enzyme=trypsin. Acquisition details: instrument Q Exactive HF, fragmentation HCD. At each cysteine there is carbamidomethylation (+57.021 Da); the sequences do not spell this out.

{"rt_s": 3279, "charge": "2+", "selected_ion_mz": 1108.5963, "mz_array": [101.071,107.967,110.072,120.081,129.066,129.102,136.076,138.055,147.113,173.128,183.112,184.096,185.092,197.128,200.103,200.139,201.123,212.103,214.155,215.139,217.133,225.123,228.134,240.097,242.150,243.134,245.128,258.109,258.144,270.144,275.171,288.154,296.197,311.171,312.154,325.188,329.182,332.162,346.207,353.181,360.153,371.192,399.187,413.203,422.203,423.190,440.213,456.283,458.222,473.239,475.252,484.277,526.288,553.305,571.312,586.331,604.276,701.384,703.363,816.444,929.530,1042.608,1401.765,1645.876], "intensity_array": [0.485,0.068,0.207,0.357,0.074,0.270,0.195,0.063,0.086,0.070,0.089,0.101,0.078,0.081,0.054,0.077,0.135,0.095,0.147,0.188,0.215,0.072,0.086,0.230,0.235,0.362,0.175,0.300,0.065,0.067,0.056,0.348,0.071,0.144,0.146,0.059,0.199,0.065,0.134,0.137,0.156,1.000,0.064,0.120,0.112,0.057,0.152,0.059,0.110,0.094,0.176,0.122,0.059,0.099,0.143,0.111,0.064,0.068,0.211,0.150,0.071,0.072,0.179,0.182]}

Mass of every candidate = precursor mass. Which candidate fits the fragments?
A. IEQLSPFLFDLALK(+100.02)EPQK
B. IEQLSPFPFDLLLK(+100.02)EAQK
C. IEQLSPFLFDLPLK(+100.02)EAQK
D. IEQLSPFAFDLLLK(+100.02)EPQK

IEQLSPFPFDLLLK(+100.02)EAQK (B).

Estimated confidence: almost certain, 99%
Peak annotations: 147.113 y1 | 275.171 y2 | 346.207 y3 | 475.252 y4 | 703.363 y5 | 816.444 y6 | 929.530 y7 | 1042.608 y8 | 1401.765 y11 | 701.384 y11^2+ | 1645.876 y13 | 243.134 b2 | 371.192 b3 | 484.277 b4 | 571.312 b5 | 129.102 y1-H2O | 258.144 y2-NH3 | 329.182 y3-NH3 | 458.222 y4-NH3 | 225.123 b2-H2O | 353.181 b3-H2O | 215.139 a2 | 456.283 a4 | 173.128 internal LS-CO | 183.112 internal LS-H2O | 185.092 internal SP | 200.103 internal AQ | 201.123 internal LS | 214.155 internal QL-CO | 217.133 internal PF-CO | 240.097 internal EQ-H2O | 242.150 internal QL | 245.128 internal PF | 258.109 internal EQ | 332.162 internal SPF | 360.153 internal PFD | 473.239 internal PFDL | 604.276 internal PFPFD | 101.071 imm. Q | 120.081 imm. F